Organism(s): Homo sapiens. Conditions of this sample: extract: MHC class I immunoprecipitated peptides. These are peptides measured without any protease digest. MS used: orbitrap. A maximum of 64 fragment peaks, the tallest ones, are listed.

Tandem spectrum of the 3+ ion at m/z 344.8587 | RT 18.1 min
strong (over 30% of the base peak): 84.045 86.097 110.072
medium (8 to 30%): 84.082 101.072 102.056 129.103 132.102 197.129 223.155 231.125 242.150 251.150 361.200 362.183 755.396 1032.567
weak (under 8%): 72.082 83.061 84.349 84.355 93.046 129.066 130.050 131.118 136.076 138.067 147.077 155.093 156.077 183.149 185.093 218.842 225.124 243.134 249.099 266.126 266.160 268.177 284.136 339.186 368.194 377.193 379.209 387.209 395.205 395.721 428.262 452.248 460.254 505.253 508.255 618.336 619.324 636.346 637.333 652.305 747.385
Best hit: HLQEKHQL
Confidence: 99%
Alternative assignments: -
Mods: none; Calculated mass: 1031.5512 Da; Mass error: +2.9 ppm; Bonds covered: 6 of 7; Protein match: STE20-like serine/threonine-protein kinase (SLK, Q9H2G2); Order not fixed by the main ion series: H1-L2
Assignments:
* 110.072 = imm H
* 86.097 = imm L/I
* 84.045 = imm E-H2O
* 251.150 = b2
* 223.155 = a2
* 84.082 = imm K-NH3
* 132.102 = y1
* 755.396 = b6-H2O
* 101.072 = imm Q
* 242.150 = y2-H2O
* 102.056 = imm E
* 1032.567 = precursor
* 362.183 = b3-NH3
* 361.200 = b3-H2O
* 618.336 = b5-H2O
* 243.134 = y2-NH3
* 636.346 = b5
* 508.255 = b4
* 379.209 = b3
* 619.324 = b5-NH3
* 266.126 = internal HQ
* 395.205 = internal EKH
* 377.193 = internal EKH-H2O
* 266.160 = internal KH
* 339.186 = precursor-NH3+++
* 387.209 = b6++
* 637.333 = y5-NH3